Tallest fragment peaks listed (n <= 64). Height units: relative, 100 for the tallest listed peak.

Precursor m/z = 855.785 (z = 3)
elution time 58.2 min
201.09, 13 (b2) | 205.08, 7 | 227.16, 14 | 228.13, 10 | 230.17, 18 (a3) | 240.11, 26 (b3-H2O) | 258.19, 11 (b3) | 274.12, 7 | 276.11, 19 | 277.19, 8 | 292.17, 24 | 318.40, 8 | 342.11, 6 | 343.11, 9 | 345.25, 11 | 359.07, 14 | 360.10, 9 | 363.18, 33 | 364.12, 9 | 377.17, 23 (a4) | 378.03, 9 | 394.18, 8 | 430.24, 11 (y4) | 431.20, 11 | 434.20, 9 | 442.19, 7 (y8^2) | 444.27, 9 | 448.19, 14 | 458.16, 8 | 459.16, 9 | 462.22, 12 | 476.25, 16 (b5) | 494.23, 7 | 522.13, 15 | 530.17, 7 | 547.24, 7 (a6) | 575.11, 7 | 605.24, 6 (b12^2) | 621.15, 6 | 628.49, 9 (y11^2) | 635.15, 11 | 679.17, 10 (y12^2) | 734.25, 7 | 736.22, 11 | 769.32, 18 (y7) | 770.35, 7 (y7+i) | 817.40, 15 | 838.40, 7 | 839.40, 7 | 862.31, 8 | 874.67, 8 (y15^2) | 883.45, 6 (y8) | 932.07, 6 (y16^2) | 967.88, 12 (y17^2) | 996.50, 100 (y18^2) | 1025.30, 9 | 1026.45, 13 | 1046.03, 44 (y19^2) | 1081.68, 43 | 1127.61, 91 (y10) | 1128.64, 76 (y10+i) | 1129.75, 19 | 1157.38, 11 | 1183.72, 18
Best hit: LSGFAVGADDYITKPFNPLELAAR (0.99)
Intensity explained: 51%
Backbone bonds with an ion: 13 of 23
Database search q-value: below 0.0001
Protein: Transcriptional regulatory protein YvrH (yvrH, P94504)
Neutral mass: 2564.333 Da

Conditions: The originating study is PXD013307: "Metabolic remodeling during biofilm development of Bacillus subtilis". Sample: Bacillus subtilis subsp. subtilis NCIB 3610 = ATCC 6051 = DSM 10. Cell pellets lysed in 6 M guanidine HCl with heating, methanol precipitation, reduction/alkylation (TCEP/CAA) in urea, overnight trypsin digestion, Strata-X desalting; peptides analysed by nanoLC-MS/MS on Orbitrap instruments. Conditions of this sample: strain: NCIB 3610; material: pellicle biofilm cells; time: 28 h. Enzyme: trypsin. Fragmentation was carried out by HCD. MS2 resolution: low (0.5 m/z tolerance).